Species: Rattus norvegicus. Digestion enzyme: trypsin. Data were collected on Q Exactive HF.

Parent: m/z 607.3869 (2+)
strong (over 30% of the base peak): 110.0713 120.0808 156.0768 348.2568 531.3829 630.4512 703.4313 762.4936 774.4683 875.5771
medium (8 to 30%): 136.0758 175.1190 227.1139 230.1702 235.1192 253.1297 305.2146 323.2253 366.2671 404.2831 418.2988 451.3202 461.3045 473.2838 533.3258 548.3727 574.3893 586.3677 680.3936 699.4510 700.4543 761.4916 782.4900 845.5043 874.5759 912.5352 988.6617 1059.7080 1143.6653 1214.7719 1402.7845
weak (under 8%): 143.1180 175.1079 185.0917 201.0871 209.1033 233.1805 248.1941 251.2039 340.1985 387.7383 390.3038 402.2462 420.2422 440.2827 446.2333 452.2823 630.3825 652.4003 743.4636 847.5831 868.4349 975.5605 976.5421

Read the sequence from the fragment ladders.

Precursor: m/z 607.3869; charge: 2+; neutral mass: 1212.759 Da.

Series: y; read from: C-terminus; start: water plus a proton (19.018):
y1 156.0768: +137.0590 = H
y2 227.1139: +71.0371 = A
y3 340.1985: +113.0846 = L/I
Mass difference, last y ion to MH+: 873.57 = maybe H + K(+304.21), after taking off the terminal +304.21; order not shown

b ladder, starting at 1.007 for a proton, read from the N-terminus:
b1 418.2988: +417.2915 = L/I with the terminal +304.21
b2 531.3829: +113.0841 = L/I
b3 630.4512: +99.0683 = V
b4 761.4916: +131.0404 = M
b5 874.5759: +113.0843 = L/I
Going from the last b ion to the whole peptide (MH+ minus water): 321.18 = an unresolved gap

The assignment is (tmtpro)-LLVMLLAH, and calculation gives its mass as 1212.759 Da. Note that the steps do not separate L from I.

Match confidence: high
Marked peaks: y1 (156.0768), b3 (630.4512), imm(H) (110.0713), b2 (531.3829), y2 (227.1139), b1 (418.2988), b4 (761.4916), tag ion (305.2146), b5 (874.5759), y3 (340.1985), y2-H2O (209.1033), a1 (390.3038)